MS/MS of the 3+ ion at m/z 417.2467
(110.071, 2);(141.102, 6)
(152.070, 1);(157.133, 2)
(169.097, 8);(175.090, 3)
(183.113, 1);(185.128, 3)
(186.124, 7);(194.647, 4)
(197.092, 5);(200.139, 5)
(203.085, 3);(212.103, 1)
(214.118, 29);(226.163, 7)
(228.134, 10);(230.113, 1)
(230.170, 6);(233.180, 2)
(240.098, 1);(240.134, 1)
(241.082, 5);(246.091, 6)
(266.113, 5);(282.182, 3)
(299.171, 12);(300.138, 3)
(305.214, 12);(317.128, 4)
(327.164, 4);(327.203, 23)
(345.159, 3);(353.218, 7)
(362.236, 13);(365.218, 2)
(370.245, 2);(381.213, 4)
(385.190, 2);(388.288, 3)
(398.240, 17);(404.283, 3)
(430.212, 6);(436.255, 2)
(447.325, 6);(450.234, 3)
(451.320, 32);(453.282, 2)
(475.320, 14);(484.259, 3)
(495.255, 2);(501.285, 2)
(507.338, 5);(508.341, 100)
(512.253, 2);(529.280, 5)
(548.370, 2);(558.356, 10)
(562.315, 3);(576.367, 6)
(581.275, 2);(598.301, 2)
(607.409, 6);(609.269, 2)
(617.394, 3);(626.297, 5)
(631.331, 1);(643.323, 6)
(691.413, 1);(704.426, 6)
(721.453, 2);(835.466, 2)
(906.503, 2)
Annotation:
| m/z | ion |
|---|---|
| 451.320 | y1+ |
| 226.163 | y1++ |
| 508.341 | y2+ |
| 607.409 | y3+ |
| 721.453 | y4+ |
| 214.118 | b2+ |
| 327.203 | b3+ |
| 398.240 | b4+ |
| 529.280 | b5+ |
| 643.323 | b6+ |
| 704.426 | y4-NH3+ |
| 835.466 | y5-NH3+ |
| 906.503 | y6-NH3+ |
| 197.092 | b2-NH3+ |
| 381.213 | b4-NH3+ |
| 512.253 | b5-NH3+ |
| 626.297 | b6-NH3+ |
| 186.124 | a2+ |
| 370.245 | a4+ |
| 501.285 | a5+ |
| 157.133 | int. LA-CO |
| 175.090 | int. AM-CO |
| 185.128 | int. LA |
| 200.139 | int. NL-CO |
| 203.085 | int. AM |
| 228.134 | int. NL |
| 246.091 | int. MN |
| 299.171 | int. NLA |
| 317.128 | int. AMN |
| 345.159 | int. MNV |
| 430.212 | int. NLAM |
| 305.214 | whole tag |
Sequence: VNLAMNVGK[+304.2071]
P(correct): 0.99
Also possible: none
Modifications: a TMTpro tag on K9
Calculated mass: 1248.7185 Da
Cleavages seen: 7 of 8
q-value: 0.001

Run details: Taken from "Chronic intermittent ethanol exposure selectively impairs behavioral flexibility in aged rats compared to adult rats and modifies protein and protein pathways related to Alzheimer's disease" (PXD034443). The sample comes from Rattus norvegicus. The sample: material: hippocampus; time: aged (70 weeks old at start); tmt mix: ethanol gavage and water gavage rats; fraction: 17. The digesting enzyme was trypsin. These spectra were measured on Q Exactive HF.